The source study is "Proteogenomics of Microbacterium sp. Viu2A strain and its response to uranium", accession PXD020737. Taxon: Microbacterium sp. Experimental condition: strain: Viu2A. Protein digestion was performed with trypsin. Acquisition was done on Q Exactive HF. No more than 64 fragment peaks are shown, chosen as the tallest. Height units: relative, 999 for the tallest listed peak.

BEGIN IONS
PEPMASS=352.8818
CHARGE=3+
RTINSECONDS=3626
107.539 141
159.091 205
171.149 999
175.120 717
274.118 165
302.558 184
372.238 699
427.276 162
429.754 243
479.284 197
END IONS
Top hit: VVDWIIRR
Chance of being right: 99%
Other candidates: n/a
Modifications: none
Theoretical neutral mass: 1055.6240 Da
Precursor mass error: -0.4 ppm
Cleavages seen: 4 of 7
Observed mass: 1055.624 Da
Order not fixed by the main ion series: W4-R7
Fragment annotation: a2 171.149, y1 175.120, y5++ 372.238, y6++ 429.754, immonium W 159.091, y7++ 479.284, y3-NH3 427.276